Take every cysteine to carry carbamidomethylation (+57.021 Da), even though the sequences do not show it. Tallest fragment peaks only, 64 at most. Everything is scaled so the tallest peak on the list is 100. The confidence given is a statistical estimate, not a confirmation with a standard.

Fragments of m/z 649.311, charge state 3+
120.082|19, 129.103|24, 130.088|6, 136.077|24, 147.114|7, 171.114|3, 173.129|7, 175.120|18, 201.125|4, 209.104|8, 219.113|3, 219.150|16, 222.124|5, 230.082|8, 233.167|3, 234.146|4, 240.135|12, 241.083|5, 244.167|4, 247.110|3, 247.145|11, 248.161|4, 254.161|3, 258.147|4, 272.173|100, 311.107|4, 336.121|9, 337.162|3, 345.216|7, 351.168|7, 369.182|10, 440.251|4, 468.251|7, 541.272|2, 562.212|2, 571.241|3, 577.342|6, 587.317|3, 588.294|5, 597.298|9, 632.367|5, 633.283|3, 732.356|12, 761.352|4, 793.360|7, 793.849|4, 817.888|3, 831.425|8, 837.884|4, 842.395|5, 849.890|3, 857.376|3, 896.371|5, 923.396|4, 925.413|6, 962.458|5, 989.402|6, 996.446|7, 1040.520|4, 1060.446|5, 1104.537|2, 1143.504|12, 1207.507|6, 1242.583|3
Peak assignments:
imm. F: 120.08
y1: 175.12
b2-18: 222.12
b2: 240.14
y2-18: 254.16
y2: 272.17
b3-18: 351.17
b3: 369.18
a4: 440.25
b4: 468.25
internal PTQED: 571.24
b5-18: 597.30
b14^2+: 837.88
y7: 842.40
b9-64: 1040.52
b9: 1104.54
y10-18: 1242.58
Interpretation: [Gln->pyro-Glu]-QKEVFAM[Oxidation]RDPTQEDPR - 0.90
Mods: cyclisation to pyroglutamate on the N-terminus and oxidation on M7
Formula: C82H128N24O29S
Monoisotopic mass: 1944.9000 Da
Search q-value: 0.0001
Order not fixed by the main ion series: Q1-K2, F5-D9, P10-D14

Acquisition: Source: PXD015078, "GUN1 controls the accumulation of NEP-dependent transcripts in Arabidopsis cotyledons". The sample was sourced from Arabidopsis thaliana. Recorded for this sample: strain: Col-0; genotype: wild type; material: seedlings (cotyledons); treatment: lincomycin; time: 6 days after sowing; extract: soluble protein fraction. enzyme=trypsin. Instrument used: Q Exactive.